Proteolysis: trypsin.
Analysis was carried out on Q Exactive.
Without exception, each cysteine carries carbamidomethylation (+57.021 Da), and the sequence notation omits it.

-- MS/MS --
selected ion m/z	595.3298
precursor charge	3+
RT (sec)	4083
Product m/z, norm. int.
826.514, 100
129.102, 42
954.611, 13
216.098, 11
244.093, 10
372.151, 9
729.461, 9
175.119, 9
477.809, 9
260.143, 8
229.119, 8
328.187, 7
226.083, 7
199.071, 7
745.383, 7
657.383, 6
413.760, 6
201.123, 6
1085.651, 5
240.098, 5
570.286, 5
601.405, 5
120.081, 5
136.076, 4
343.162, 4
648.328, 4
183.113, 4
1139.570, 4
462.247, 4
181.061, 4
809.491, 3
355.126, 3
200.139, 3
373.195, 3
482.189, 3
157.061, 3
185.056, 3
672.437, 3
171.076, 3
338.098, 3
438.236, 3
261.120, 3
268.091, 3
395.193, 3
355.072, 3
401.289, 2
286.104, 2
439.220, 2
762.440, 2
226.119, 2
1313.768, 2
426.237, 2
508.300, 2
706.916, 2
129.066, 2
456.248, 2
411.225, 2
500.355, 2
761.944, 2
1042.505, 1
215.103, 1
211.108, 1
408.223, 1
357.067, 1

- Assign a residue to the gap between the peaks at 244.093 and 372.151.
  The residue mass of glutamine (Q) is 128.059, which matches the gap of 128.058.

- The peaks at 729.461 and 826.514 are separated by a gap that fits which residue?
  The residue mass of proline (P) is 97.053, which matches the gap of 97.053.

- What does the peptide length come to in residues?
  16 amino acid residues.

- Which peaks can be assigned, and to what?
  175.12 [y1 +R], 401.29 [y3 +IL], 500.36 [y4 +V], 601.41 [y5 +T], 672.44 [y6 +A], 729.46 [y7 +G], 826.51 [y8 +P], 413.76 [y8^2], 954.61 [y9 +K], 477.81 [y9^2], 1085.65 [y10 +M], 1313.77 [y12 +DL], 657.38 [y12^2], 706.92 [y13^2 +V], 244.09 [b2 +NE], 372.15 [b3 +Q], 809.49 [y8-NH3], 761.94 [y14-H2O^2], 762.44 [y14-NH3^2], 226.08 [b2-H2O], 355.13 [b3-NH3], 216.10 [a2], 129.07 [internal GA], 183.11 [internal TV-H2O], 201.12 [internal TV], 215.10 [internal VD], 226.12 [internal PGA], 229.12 [internal DL], 260.14 [internal MK], 328.19 [internal VDL], 343.16 [internal QVD], 426.24 [internal PGATV], 456.25 [internal QVDL]

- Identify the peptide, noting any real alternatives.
  NEQVDLMKPGATVILR - near certain

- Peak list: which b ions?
  b2 and b3.

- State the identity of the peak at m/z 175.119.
  The peak at m/z 175.119 comes from y1, that is, the last residue (R), charge 1+.

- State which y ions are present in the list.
  y1, y3, y4, y5, y6, y7, y8, y9, y10, y12 and y13.

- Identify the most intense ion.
  Peak at m/z 826.514, assigned y8: the last 8 residues (PGATVILR), charge 1+.